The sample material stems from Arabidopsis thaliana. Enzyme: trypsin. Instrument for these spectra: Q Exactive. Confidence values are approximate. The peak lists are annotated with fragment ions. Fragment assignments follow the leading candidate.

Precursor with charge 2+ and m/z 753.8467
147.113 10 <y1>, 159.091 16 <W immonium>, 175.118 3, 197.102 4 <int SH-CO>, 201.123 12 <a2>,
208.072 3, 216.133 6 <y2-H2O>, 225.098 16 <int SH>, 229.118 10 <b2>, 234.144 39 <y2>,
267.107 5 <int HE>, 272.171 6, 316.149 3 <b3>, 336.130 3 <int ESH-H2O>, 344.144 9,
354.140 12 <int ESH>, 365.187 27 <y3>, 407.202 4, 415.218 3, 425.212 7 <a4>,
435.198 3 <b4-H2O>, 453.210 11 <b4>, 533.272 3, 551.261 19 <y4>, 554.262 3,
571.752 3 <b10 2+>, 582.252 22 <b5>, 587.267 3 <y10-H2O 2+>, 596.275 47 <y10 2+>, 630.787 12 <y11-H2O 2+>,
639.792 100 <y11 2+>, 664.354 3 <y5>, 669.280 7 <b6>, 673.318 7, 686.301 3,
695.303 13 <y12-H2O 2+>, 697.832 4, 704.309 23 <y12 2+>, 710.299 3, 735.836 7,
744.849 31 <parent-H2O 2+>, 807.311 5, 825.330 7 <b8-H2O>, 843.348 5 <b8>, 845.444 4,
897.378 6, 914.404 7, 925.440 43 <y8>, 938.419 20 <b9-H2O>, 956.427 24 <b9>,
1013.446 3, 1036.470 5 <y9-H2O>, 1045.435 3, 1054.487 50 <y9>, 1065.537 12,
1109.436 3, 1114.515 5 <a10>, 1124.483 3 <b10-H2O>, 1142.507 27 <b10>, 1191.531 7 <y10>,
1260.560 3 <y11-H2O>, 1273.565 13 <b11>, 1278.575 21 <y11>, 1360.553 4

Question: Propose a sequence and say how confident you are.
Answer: VESHESSSLWMSK
Certainty: 0.99

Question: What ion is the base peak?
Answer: For m/z 639.792, the assignment is y11 2+: the last 11 residues (SHESSSLWMSK), charge 2+.

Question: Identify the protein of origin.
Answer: Fcf2 pre-rRNA processing protein (At5g30495, F4KCY1), residues 33 to 45.

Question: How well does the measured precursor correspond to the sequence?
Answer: Theory gives m/z 753.8483; the error is then -2.1 ppm.